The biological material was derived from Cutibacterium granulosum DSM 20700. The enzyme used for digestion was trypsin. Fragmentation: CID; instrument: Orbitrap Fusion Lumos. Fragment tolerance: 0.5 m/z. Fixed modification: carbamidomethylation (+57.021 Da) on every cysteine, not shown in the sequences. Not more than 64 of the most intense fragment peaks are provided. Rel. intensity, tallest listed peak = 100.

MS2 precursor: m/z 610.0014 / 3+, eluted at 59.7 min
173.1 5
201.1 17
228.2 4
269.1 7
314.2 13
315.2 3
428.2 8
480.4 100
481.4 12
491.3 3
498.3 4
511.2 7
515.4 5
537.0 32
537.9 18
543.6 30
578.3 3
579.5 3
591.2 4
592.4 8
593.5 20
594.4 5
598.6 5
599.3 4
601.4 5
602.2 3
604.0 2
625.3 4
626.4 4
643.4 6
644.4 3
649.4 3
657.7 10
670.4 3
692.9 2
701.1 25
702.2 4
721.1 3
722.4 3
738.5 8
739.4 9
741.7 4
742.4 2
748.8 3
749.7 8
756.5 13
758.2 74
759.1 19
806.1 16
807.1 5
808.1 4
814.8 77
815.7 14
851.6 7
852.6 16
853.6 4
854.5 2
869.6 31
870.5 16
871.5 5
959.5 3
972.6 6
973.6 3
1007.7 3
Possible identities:
* SLINSQILPFHANAFR (0.99)
Monoisotopic mass: 1826.9792 Da; Error: +1.8 ppm; Bond coverage: 8 of 15; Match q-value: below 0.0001; Order taken from the database: S1-L2, P9-H11, A12-R16
Fragment matches:
mz,ion
173.1,a2+
201.1,b2+
314.2,b3+
428.2,b4+
480.4,y8++
498.3,b5-NH3+
515.4,b5+
537.0,y9++
543.6,y14+++
578.3,y5+
593.5,y10++
625.3,b6-H2O+
643.4,b6+
644.4,b6+ isotope
657.7,y11++
701.1,y12++
738.5,b7-H2O+
739.4,b7-NH3+
756.5,b7+
758.2,y13++
814.8,y14++
869.6,b8+
870.5,b8+ isotope
959.5,y8+